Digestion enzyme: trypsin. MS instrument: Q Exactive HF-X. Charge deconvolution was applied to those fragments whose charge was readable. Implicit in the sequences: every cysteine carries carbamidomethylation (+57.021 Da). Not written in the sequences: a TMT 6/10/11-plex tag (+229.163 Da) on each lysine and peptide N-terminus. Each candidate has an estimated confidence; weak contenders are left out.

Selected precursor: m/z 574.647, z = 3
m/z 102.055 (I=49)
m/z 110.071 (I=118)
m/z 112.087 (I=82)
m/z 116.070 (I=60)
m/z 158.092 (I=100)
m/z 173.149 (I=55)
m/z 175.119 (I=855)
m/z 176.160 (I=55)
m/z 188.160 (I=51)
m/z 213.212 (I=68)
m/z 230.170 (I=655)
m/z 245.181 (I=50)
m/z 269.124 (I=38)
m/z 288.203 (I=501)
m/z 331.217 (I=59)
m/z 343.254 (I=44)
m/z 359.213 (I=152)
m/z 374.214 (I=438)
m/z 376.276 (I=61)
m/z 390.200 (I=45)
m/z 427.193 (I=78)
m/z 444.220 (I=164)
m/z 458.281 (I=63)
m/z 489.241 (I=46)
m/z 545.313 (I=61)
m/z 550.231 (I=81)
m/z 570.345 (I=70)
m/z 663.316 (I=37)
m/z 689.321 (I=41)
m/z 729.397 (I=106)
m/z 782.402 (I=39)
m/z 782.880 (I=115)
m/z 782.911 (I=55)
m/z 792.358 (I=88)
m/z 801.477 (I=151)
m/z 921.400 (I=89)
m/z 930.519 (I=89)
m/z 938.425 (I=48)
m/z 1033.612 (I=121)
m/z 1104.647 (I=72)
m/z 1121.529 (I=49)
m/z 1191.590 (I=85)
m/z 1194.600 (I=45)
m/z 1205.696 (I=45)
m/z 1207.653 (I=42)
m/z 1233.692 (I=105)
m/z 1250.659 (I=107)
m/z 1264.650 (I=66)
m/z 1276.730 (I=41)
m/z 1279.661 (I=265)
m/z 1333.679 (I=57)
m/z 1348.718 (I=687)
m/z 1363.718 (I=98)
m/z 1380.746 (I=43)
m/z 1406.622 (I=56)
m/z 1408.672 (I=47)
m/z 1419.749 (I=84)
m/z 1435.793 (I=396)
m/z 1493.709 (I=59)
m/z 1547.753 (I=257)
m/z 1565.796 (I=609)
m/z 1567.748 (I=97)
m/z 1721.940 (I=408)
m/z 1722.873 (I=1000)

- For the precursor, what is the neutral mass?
  Computed: 1720.919 Da. Method: (m/z − 1.00728) × 3.

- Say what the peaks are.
  - y1, 175.119
- y3, 374.214
- y4, 489.241
- y6, 689.321
- y9, 1264.650
- y10, 1363.718
- b1, 359.213
- b2, 458.281
- b3, 545.313
- b5, 1033.612
- b6, 1104.647
- b7, 1233.692
- b8, 1348.718
- b9, 1419.749
- y1-NH3, 158.092
- a1, 331.217
- a7, 1205.696
- imm. E, 102.055
- imm. R-NH3, 112.087
- intact tag, 230.170

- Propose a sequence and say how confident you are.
  EVSMKAEDAQR
ID confidence: 99%

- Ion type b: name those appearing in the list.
  b1, b2, b3, b5, b6, b7, b8 and b9.